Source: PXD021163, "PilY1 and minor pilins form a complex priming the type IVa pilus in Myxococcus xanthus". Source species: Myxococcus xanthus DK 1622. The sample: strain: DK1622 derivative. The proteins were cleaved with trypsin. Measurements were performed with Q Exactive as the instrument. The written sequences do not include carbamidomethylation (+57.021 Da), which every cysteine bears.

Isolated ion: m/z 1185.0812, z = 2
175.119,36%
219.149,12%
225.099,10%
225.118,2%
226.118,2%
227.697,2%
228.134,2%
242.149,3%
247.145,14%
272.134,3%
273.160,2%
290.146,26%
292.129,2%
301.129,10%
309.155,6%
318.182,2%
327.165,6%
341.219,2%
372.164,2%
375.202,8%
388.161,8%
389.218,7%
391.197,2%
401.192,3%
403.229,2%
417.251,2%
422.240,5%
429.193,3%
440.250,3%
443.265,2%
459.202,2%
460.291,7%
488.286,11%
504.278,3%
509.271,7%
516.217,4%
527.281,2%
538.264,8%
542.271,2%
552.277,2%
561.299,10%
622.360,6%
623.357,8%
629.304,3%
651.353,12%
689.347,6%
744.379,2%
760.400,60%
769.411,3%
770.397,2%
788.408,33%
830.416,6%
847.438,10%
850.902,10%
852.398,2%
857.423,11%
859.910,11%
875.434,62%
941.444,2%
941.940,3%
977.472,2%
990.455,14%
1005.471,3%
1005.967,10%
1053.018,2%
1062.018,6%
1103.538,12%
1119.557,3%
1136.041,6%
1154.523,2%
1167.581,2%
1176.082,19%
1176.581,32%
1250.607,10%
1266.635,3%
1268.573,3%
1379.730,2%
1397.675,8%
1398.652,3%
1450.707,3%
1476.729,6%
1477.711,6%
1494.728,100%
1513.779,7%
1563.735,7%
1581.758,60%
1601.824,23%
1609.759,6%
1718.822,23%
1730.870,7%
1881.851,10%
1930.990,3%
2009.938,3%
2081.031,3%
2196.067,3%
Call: VFIGAYHSPFFLDDAQGTLN[Deamidated]R
Probability correct: 0.99
Mods: deamidation on N20
Precursor error: -0.4 ppm
Explained intensity: 80%
Bond coverage: 19 of 20
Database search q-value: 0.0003
Protein's organism: Myxococcus xanthus
Measured neutral mass: 2368.148 Da
Stretches of unproven order: V1-F2
Fragment ions: b13 at 1494.728, b8 at 875.434, y14 at 1581.758, y7 at 760.400, y1 at 175.119, b7 at 788.408, precursor-NH3++ at 1176.581, y2 at 290.146, y15 at 1718.822, precursor-H2O++ at 1176.082, b2 at 247.145, y9 at 990.455, b6 at 651.353, a2 at 219.149, y10 at 1103.538, b8-H2O at 857.423, b5 at 488.286, y15++ at 859.910, y11 at 1250.607, y5 at 561.299, internal-HS at 225.099, y15-H2O++ at 850.902, y16 at 1881.851, internal-YH at 301.129, internal-YHS at 388.161, a6 at 623.357, y12 at 1397.675, a5 at 460.291, y14-H2O at 1563.735, internal-FIGA at 389.218, b13-H2O at 1476.729, y6 at 689.347, b14 at 1609.759, y13-NH3 at 1477.711, y19++ at 1062.018, y18++ at 1005.471, b11 at 1266.635, y18 at 2009.938, internal-IGA at 242.149, y16++ isotope at 941.940, b10 at 1119.557, y4 at 504.278, y2-H2O at 272.134, b4 at 417.251, y3 at 403.229, y16++ at 941.444, b12 at 1379.730, y10++ at 552.277, y19-H2O++ at 1053.018, b7-H2O at 770.397, internal-AYHS at 459.202, internal-AYH at 372.164, internal-GAY at 292.129, internal-FIG at 318.182